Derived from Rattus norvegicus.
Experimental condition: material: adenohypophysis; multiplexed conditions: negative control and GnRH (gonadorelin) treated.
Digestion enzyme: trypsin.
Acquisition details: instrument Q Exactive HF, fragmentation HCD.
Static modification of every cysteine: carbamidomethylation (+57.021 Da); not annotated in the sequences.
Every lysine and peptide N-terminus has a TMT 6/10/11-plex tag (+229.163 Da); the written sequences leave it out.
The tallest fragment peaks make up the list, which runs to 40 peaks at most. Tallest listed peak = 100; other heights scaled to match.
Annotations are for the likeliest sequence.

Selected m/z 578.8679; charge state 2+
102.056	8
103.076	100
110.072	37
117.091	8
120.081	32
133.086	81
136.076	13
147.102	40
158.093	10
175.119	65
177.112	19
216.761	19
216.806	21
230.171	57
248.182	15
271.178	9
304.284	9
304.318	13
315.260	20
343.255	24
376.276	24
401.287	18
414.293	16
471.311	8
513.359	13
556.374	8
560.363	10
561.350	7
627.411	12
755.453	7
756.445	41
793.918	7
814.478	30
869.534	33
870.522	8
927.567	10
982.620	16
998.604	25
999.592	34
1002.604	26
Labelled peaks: 102.056 = E immonium, 158.093 = y1-17, 175.119 = y1, 230.171 = tag ion, 271.178 = y2-17, 315.260 = a1, 343.255 = b1, 401.287 = y3, 414.293 = b2, 513.359 = b3, 627.411 = b4, 756.445 = b5, 814.478 = y7, 869.534 = b6, 982.620 = b7
Sequences that fit:
#1 IAVNELLR (prob. 99%)
Elemental formula: C49[13C]4H94N13[15N]O14
Theoretical neutral mass: 1155.7178 Da
Intensity explained: 39%
Measured neutral mass: 1155.721 Da
Residues whose order the peaks leave open: none